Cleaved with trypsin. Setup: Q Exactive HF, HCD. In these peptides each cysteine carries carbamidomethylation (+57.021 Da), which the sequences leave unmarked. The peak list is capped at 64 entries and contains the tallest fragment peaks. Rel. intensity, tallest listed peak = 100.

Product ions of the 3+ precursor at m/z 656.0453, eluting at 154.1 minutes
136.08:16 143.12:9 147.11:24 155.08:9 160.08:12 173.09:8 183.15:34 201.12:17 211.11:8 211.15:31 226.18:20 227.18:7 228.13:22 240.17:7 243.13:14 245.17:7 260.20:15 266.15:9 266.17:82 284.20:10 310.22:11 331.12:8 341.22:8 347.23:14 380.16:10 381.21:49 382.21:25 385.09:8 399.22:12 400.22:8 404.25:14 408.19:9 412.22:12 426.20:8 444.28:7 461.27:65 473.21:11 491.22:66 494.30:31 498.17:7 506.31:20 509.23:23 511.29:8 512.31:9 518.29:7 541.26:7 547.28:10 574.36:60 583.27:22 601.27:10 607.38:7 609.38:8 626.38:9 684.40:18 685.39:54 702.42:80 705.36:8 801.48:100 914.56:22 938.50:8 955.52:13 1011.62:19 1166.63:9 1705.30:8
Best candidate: EVK(ac)LLESGGPLVQLGGSLK
Conf.: more likely than not
Other possibilities: (ac)-EVKLLESGGPLVQLGGSLK [less likely]
Observed mass: 1965.114 Da
Annotation (best match): 801.48 y8 | 702.42 y7 | 461.27 y5 | 574.36 y6 | 685.39 y7-NH3 | 381.21 b3-H2O | 183.15 internal PL-CO | 494.30 b4-H2O | 211.15 internal PL | 147.11 y1 | 914.56 y9 | 228.13 internal VQ | 506.31 y10^2 | 1011.62 y10 | 684.40 y7-H2O | 201.12 a2 | 260.20 y2 | 347.23 y3 | 404.25 y4 | 243.13 internal LE | 955.52 b9 | 399.22 b3 | 284.20 internal K(ac)L | 512.31 b4 | 155.08 internal GP | 143.12 imm K(ac) | 211.11 b2-H2O | 341.22 internal LVQ | 331.12 internal ESGG | 227.18 internal LL | 607.38 b5-H2O